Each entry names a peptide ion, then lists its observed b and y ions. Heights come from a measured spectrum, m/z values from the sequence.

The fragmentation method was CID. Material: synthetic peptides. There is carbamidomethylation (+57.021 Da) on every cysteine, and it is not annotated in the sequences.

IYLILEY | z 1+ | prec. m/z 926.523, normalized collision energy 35
1) (277.155,5) [b2]
2) (311.124,1) [y2]
3) (390.239,29) [b3]
4) (424.208,3) [y3]
5) (503.323,39) [b4]
6) (537.292,5) [y4]
7) (616.407,38) [b5]
8) (650.376,5) [y5]
9) (745.449,100) [b6]
10) (813.439,1) [y6]

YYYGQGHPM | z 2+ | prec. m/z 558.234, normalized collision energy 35
1) (247.111,5) [y2]
2) (327.134,32) [b2]
3) (384.170,2) [y3]
4) (395.171,4) [y7(2+)]
5) (441.191,10) [y4]
6) (476.703,3) [y8(2+)]
7) (490.197,10) [b3]
8) (547.219,1) [b4]
9) (569.250,2) [y5]
10) (626.271,31) [y6]
11) (675.277,5) [b5]
12) (789.335,100) [y7]
13) (869.358,4) [b7]
14) (952.398,3) [y8]

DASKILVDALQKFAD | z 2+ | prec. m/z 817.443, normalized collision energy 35
1) (352.150,4) [y3]
2) (402.198,4) [b4]
3) (454.230,2) [y8(2+)]
4) (457.253,4) [b9(2+)]
5) (480.245,14) [y4]
6) (503.764,2) [y9(2+)]
7) (513.795,2) [b10(2+)]
8) (515.282,15) [b5]
9) (560.306,2) [y10(2+)]
10) (608.304,12) [y5]
11) (616.848,4) [y11(2+)]
12) (628.366,24) [b6]
13) (641.872,5) [b12(2+)]
14) (680.895,11) [y12(2+)]
15) (715.406,55) [b13(2+)]
16) (721.388,21) [y6]
17) (724.411,10) [y13(2+)]
18) (727.435,45) [b7]
19) (750.925,100) [b14(2+)]
20) (759.930,40) [y14(2+)]
21) (792.425,49) [y7]
22) (842.462,29) [b8]
23) (907.452,26) [y8]
24) (913.499,12) [b9]
25) (1006.520,24) [y9]
26) (1026.583,16) [b10]
27) (1119.604,25) [y10]
28) (1154.642,31) [b11]
29) (1232.688,14) [y11]
30) (1282.737,11) [b12]
31) (1429.805,1) [b13]

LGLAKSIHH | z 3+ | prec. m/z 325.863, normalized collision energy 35
1) (156.077,7) [y1]
2) (171.113,6) [b2]
3) (242.168,2) [b5(2+)]
4) (247.130,4) [y4(2+)]
5) (284.197,2) [b3]
6) (293.136,2) [y2]
7) (311.177,4) [y5(2+)]
8) (346.696,8) [y6(2+)]
9) (355.234,1) [b4]
10) (403.238,41) [y7(2+)]
11) (406.220,1) [y3]
12) (410.756,6) [b8(2+)]
13) (431.748,100) [y8(2+)]
14) (483.329,1) [b5]
15) (493.252,3) [y4]

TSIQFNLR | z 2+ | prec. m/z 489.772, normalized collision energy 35
1) (175.119,15) [y1]
2) (189.087,14) [b2]
3) (288.203,30) [y2]
4) (302.171,8) [b3]
5) (339.190,6) [y5(2+)]
6) (395.732,100) [y6(2+)]
7) (402.246,25) [y3]
8) (430.230,21) [b4]
9) (439.248,8) [y7(2+)]
10) (549.314,83) [y4]
11) (577.298,7) [b5]
12) (677.373,94) [y5]
13) (691.341,6) [b6]
14) (790.457,39) [y6]
15) (804.425,7) [b7]
16) (877.489,3) [y7]

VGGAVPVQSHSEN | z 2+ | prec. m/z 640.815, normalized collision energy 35
1) (214.119,2) [b3]
2) (285.156,13) [b4]
3) (384.224,25) [b5]
4) (449.207,3) [y8(2+)]
5) (498.741,2) [y9(2+)]
6) (534.259,3) [y10(2+)]
7) (562.770,2) [y11(2+)]
8) (573.226,4) [y5]
9) (574.788,11) [b12(2+)]
10) (580.345,3) [b7]
11) (591.281,2) [y12(2+)]
12) (701.285,3) [y6]
13) (708.404,2) [b8]
14) (800.353,1) [y7]
15) (897.406,100) [y8]
16) (996.474,5) [y9]
17) (1067.512,2) [y10]

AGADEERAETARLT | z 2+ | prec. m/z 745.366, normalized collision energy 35
1) (315.130,3) [b4]
2) (389.251,3) [y3]
3) (459.262,28) [y8(2+)]
4) (460.288,6) [y4]
5) (465.202,2) [b9(2+)]
6) (515.725,3) [b10(2+)]
7) (523.783,48) [y9(2+)]
8) (551.244,3) [b11(2+)]
9) (561.336,34) [y5]
10) (573.215,3) [b6]
11) (588.304,100) [y10(2+)]
12) (629.295,58) [b12(2+)]
13) (645.818,12) [y11(2+)]
14) (681.336,9) [y12(2+)]
15) (685.837,30) [b13(2+)]
16) (690.378,9) [y6]
17) (709.847,8) [y13(2+)]
18) (729.316,11) [b7]
19) (761.415,16) [y7]
20) (800.353,5) [b8]
21) (917.516,2) [y8]
22) (929.396,38) [b9]
23) (1030.444,8) [b10]
24) (1101.481,8) [b11]

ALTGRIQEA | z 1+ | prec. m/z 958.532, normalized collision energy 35
1) (499.299,24) [b5]
2) (612.383,7) [b6]
3) (616.341,6) [y5]
4) (673.363,5) [y6]
5) (740.441,15) [b7]
6) (774.410,6) [y7]
7) (869.484,84) [b8]
8) (887.495,100) [y8]